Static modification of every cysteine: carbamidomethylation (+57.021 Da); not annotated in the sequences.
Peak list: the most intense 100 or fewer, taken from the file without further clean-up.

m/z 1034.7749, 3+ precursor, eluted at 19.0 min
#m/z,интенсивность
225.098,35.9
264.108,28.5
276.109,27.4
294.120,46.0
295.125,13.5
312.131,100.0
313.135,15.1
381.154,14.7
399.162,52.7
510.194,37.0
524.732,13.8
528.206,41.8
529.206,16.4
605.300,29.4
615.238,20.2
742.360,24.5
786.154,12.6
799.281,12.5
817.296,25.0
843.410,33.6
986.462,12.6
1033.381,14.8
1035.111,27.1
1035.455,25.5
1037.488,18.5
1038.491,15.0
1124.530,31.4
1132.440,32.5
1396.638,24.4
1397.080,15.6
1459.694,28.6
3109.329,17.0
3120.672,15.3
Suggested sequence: SSHSESSDSEVHSEASPTHSGHTHSQAGSR
Match probability: 90%
Theoretical neutral mass: 3101.3055 Da
Mass error: -0.9 ppm
Explained intensity: 70%
Backbone bonds with an ion: 11 of 29
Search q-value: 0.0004
From protein: Filaggrin-2 (FLG2, Q5D862)
Location: 2178-2207
Organism: Homo sapiens
Residues the ladder does not order: S1-H3, S7-D8, S9-V11, H12-H19, G21-H22, S25-R30
Ions assigned: 605.300: y6, 742.360: y7, 843.410: y8, 1037.488: y10, 1124.530: y11, 312.131: b3, 399.162: b4, 528.206: b5, 615.238: b6, 817.296: b8, 1132.440: b11, 294.120: b3-H2O, 381.154: b4-H2O, 510.194: b5-H2O, 799.281: b8-H2O, 225.098: internal SH, 295.125: b3-H2O M+1, 313.135: b3 M+1, 529.206: b5 M+1, 1038.491: y10 M+1

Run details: Taxonomy: Homo sapiens. Sample details: material: reconstructed human epidermis; treatment: phthalic anhydride (13C). Digestion of the proteins employed trypsin. Mass spectrometer: Q Exactive HF.